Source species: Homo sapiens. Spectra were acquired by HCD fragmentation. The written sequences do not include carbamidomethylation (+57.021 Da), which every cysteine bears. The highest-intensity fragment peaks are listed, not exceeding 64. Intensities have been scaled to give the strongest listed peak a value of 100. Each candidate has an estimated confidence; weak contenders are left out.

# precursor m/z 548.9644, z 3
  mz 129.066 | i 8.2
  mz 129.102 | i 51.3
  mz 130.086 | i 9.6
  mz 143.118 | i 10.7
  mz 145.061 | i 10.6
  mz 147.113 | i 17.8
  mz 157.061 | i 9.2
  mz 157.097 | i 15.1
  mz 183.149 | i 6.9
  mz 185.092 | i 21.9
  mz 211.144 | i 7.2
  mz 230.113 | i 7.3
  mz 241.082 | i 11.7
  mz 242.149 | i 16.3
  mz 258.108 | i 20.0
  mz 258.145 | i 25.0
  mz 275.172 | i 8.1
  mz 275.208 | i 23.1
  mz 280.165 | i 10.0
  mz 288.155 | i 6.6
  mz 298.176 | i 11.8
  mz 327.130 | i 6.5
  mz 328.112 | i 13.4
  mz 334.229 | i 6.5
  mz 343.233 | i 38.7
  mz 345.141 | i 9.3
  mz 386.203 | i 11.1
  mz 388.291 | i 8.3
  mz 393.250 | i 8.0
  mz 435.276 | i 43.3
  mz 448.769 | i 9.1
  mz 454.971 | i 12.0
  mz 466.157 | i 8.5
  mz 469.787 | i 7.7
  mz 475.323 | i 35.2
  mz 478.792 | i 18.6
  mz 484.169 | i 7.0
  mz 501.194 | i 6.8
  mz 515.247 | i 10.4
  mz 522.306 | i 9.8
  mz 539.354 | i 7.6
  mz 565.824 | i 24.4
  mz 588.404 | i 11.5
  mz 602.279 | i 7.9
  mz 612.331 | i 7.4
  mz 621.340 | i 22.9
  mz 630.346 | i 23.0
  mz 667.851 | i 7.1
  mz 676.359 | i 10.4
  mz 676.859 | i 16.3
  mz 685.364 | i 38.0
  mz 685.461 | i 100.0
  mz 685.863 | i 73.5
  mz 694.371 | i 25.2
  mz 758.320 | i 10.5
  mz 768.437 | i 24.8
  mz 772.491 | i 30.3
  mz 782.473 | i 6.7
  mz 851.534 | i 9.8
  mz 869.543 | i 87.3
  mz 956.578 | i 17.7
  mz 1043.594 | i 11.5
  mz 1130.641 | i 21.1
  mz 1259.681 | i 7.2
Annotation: 147.113 y_1 +K; 275.208 y_2 +K; 388.291 y_3 +I; 475.323 y_4 +S; 588.404 y_5 +L; 685.461 y_6 +P; 343.233 y_6 2+; 772.491 y_7 +S; 869.543 y_8 +P; 435.276 y_8 2+; 956.578 y_9 +S; 478.792 y_9 2+; 522.306 y_10 2+ +S; 1130.641 y_11 +S; 565.824 y_11 2+; 1259.681 y_12 +E; 630.346 y_12 2+; 694.371 y_13 2+ +Q; 145.061 b_2 +SG; 258.145 b_3 +I; 386.203 b_4 +Q; 515.247 b_5 +E; 602.279 b_6 +S; 129.102 y_1-H2O; 130.086 y_1-NH3; 334.229 y_6-H2O 2+; 851.534 y_8-H2O; 469.787 y_9-H2O 2+; 621.340 y_12-H2O 2+; 685.364 y_13-H2O 2+; 685.863 y_13-NH3 2+; 157.097 SP-CO internal; 183.149 PL-CO internal; 185.092 SP internal; 211.144 PL internal; 230.113 QE-CO internal; 242.149 IQ internal; 258.108 QE internal; 280.165 SPL-H2O internal; 298.176 SPL internal; 327.130 QES-H2O internal; 345.141 QES internal; 539.354 PLSIK internal
Best candidate: SGIQESSSPSPLSIKK (0.99)
Modified residues: none; Theoretical neutral mass: 1643.8730 Da; Matched intensity: 82%; Bonds covered: 14 of 15